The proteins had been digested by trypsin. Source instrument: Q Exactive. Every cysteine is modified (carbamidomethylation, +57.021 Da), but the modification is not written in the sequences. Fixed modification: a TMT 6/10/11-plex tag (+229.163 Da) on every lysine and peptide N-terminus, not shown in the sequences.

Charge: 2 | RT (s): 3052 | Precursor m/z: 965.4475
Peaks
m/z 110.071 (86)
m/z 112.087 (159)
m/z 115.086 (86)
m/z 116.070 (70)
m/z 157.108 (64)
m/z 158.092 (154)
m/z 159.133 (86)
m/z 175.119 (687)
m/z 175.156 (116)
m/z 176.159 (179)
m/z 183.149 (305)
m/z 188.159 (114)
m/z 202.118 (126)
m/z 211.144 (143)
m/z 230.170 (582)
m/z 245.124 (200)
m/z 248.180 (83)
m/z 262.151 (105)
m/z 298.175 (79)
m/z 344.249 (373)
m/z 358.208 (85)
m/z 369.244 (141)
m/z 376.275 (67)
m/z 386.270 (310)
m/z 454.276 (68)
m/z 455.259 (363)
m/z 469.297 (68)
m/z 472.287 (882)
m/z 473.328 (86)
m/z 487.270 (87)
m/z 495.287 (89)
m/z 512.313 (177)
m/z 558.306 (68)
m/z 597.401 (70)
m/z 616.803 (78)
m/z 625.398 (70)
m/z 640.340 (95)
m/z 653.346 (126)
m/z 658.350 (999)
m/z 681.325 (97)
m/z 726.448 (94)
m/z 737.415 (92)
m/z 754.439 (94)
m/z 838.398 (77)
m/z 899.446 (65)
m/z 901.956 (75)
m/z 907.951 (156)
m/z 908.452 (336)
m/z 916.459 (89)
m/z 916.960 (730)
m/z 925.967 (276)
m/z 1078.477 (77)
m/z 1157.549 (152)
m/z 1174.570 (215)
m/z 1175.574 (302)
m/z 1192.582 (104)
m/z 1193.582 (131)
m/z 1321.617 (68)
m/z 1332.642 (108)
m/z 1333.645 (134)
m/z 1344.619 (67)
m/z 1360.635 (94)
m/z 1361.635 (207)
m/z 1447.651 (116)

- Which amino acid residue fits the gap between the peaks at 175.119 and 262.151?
  The residue matching the gap of 87.032 is serine (S), residue mass 87.032.

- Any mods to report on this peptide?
  Yes. On the peptide: phosphorylation on S3.

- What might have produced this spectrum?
  RGS(ph)LEMSSDGEPLSR
Confidence in the match: 99%

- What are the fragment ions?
  112.087 Imm-R-17, 157.108 y1-18, 158.092 y1-17, 175.119 y1, 183.149 int PL-28, 211.144 int PL, 230.170 intact tag, 245.124 y2-17, 262.151 y2, 298.175 int PLS, 358.208 y3-17, 386.270 b1, 454.276 y4-18, 455.259 y4-17, 472.287 y4, 512.313 b3-98, 625.398 b4-98, 640.340 y6-18, 658.350 y6, 754.439 b5-98, 916.459 prec-98^2, 1078.477 y10, 1174.570 b9-98, 1175.574 b9-98 isotope, 1360.635 b11-98

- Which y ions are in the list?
  y1, y2, y4, y6 and y10.

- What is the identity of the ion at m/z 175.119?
  mz=175.119; ion=y1; description=the last residue (R), charge 1+

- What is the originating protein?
  Zinc finger protein AEBP2 (AEBP2, Q6ZN18), residues 204 to 218.